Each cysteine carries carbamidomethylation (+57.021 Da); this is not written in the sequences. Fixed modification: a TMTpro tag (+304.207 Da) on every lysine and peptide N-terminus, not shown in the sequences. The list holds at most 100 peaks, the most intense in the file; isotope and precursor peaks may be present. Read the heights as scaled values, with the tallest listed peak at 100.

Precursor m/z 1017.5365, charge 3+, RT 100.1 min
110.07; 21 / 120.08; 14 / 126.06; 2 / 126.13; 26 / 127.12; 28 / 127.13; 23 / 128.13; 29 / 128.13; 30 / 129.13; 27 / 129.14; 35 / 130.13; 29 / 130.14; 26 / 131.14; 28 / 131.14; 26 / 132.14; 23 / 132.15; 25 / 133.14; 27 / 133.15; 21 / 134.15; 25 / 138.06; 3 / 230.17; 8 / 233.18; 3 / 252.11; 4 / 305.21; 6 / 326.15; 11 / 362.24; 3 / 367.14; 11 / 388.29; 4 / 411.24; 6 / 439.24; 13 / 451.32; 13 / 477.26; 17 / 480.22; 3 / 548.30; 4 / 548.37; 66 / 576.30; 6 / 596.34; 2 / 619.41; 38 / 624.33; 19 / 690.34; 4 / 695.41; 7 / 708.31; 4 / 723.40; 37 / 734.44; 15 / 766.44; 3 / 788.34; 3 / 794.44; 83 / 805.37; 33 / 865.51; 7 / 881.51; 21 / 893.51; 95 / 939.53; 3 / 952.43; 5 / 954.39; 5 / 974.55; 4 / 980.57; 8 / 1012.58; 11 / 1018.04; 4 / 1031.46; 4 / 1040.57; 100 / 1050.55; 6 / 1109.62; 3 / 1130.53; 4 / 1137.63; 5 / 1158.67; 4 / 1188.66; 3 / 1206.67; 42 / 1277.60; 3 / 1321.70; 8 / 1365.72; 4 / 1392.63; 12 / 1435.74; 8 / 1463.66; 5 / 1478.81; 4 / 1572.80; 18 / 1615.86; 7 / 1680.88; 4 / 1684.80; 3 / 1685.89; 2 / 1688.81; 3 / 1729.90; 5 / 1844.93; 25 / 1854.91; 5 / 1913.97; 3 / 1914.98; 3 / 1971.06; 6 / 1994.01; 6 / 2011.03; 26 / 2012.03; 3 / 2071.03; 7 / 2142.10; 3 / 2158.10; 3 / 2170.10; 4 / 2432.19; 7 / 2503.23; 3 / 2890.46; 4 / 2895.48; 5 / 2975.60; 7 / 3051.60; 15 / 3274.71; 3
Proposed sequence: GDFVAVFPPMIHNDPEVFDAPK, secure, 99%
PTMs: only the fixed ones | Intensity explained: 88% | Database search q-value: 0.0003 | Taxon: Rattus norvegicus | Measured neutral mass: 3049.588 Da
Interpreted peaks: 1040.57 b7, 893.51 b6, 794.44 b5, 548.37 y2, 1206.67 y8, 619.41 y3, 723.40 b4, 129.14 reporter ion, 128.13 reporter ion, 130.13 reporter ion, 128.13 reporter ion, 131.14 reporter ion, 127.12 reporter ion, 133.14 reporter ion, 129.13 reporter ion, 130.14 reporter ion, 2011.03 y15, 126.13 reporter ion, 131.14 reporter ion, 134.15 reporter ion, 1844.93 b14, 132.15 reporter ion, 127.13 reporter ion, 132.14 reporter ion, 110.07 immonium H, 881.51 y5, 133.15 reporter ion, 624.33 b3, 1572.80 y11, 477.26 b2, 734.44 y4, 120.08 immonium F, 439.24 int PPMI, 451.32 y1, 326.15 int PPM, 1012.58 a7, 367.14 int HND, 980.57 y6, 1321.70 y9, 1435.74 y10, 865.51 a6, 1615.86 b12, 695.41 a4, 2432.19 b19, 2071.03 b16, 576.30 int PPMIH, 1994.01 y15-17, 305.21 tag ion, 1137.63 b8, 1729.90 b13, 1478.81 b11, 708.31 int PMIHND, 252.11 int HN, 690.34 int PPMIHN, 2170.10 b17, 1365.72 b10, 2158.10 y16, 1109.62 y7, 766.44 a5, 2503.23 b20, 480.22 int IHND, 2142.10 a17, 2012.03 y15 isotope, 1188.66 y8-18, 1914.98 y14 isotope, 1913.97 y14, 362.24 b1, 596.34 a3, 1685.89 y12

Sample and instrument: The sample is from Rattus norvegicus. Sample conditions: material: hippocampus; time: young adult (8 weeks old at start); tmt mix: ethanol gavage and water gavage rats; fraction: 4. Digestion of the proteins employed trypsin. MS/MS acquired on Q Exactive HF.